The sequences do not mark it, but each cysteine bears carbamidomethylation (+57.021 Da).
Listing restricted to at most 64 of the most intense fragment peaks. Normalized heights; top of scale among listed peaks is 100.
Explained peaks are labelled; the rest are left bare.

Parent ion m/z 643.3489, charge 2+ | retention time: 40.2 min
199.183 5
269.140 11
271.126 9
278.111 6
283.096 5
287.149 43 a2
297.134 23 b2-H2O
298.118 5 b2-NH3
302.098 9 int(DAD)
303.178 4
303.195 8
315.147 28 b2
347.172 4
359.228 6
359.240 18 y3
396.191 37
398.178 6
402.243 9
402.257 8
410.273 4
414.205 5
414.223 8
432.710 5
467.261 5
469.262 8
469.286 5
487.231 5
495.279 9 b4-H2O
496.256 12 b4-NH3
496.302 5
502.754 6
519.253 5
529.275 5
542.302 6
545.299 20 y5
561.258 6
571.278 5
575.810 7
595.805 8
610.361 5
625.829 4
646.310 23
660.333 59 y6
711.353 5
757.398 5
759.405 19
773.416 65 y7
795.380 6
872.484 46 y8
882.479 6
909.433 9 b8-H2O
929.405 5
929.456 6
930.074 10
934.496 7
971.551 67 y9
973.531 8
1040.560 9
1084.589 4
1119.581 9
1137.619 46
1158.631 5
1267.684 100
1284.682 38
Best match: QWVVLDADLAR [99%]
Modifications: none | Precursor mass error: +0.5 ppm | Bond coverage: 6 of 10 | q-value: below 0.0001 | Source protein: ORF6N domain protein (CCNA_03466, A0A0H3CDC7) | Observed mass: 1284.683 Da

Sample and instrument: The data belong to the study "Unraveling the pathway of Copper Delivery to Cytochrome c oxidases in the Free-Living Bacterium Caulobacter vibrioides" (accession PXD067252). Biological source: Caulobacter vibrioides NA1000. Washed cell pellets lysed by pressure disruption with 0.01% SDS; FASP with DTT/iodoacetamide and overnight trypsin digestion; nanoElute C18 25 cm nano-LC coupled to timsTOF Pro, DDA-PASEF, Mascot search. Sample details: strain: NA1000; material: whole cells. Protein digestion was performed with trypsin. Acquired on timsTOF Pro.